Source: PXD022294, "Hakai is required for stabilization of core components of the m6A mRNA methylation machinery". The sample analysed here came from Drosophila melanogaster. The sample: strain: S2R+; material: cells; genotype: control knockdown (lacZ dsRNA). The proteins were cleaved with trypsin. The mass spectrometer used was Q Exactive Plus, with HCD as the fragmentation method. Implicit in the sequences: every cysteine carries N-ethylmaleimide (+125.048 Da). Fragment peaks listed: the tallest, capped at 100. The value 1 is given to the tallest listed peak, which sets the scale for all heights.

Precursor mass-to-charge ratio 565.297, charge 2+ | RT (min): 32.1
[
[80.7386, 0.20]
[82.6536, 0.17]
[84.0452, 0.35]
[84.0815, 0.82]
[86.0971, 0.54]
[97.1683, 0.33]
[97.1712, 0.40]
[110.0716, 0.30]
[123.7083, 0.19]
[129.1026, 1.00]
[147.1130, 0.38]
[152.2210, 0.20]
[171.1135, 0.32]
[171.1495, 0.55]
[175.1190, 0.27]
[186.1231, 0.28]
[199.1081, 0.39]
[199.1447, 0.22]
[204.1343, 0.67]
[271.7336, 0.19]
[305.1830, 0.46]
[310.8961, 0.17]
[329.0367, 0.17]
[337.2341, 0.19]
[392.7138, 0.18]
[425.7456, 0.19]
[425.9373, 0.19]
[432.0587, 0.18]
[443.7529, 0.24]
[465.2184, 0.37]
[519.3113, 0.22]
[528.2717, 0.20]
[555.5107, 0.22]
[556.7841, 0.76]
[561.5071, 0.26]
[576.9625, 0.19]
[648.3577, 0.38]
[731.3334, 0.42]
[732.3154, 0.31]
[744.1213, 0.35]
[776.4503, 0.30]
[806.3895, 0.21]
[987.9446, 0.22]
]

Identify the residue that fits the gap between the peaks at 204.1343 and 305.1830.
A difference of 101.0487 is observed; it matches threonine (T), residue mass 101.0477.

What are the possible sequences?
[-17.0265]-QNQKETLTGK - 0.99

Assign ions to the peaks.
{"a1": 84.0452, "imm K-NH3": 84.0815, "imm L/I": 86.0971, "y1-H2O": 129.1026, "y1": 147.1130, "y2-H2O": 186.1231, "y2": 204.1343, "y3": 305.1830, "y8-H2O++": 443.7529, "y5": 519.3113, "p-NH3++": 556.7841, "y6": 648.3577, "y7": 776.4503}

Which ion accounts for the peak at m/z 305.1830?
Peak at m/z 305.1830, assigned y3: the last 3 residues (TGK), charge 1+.

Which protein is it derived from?
Aluminum tubes, isoform G (alt, Q960Y8), residues 275 to 284.

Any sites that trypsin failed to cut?
Yes, 1; the enzyme did not cut after K4.

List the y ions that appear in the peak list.
y1, y2, y3, y5, y6 and y7.